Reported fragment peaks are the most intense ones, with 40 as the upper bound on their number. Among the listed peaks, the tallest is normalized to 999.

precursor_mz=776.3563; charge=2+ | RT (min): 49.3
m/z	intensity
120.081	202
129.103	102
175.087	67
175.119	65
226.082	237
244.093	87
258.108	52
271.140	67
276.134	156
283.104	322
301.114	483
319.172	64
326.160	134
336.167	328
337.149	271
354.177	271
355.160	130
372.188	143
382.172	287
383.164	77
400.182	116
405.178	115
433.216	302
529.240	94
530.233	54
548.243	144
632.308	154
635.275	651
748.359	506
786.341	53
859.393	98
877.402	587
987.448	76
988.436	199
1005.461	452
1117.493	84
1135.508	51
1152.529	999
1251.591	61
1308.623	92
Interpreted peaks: y10 (1152.529), y6 (635.275), y8 (877.402), y7 (748.359), b3 (301.114), y9 (1005.461), b3-18 (283.104), y4 (433.216), b4-18 (382.172), b2-18 (226.082), immonium F (120.081), y9-17 (988.436), internal FQ (276.134), y5 (548.243), a4 (372.188), b4 (400.182), internal FQE (405.178), y8-18 (859.393), b5-18 (529.240), y12 (1308.623), b2 (244.093), b9-17 (987.448), internal NGV (271.140), y1 (175.119), y3 (319.172), y11 (1251.591), b7-18 (786.341), internal QE (258.108), y10-17 (1135.508)
Match: ENGVFQEISN(deam)NSGR - 0.95
Chemical formula: C63H98N20O26; Theoretical neutral mass: 1550.6961 Da; Error: +1.2 ppm; Share of listed intensity explained: 80%; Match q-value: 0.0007; Precursor neutral mass: 1550.698 Da; Order taken from the database: E1-N2, S12-G13

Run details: The sample derives from Cricetulus griseus. Recorded for this sample: strain: CHO cells; material: cells; extract: cell surface capture N-glycopeptides (biotin hydrazide, streptavidin, PNGaseF release). The sample was digested using trypsin. The mass spectrometer was Q Exactive HF-X.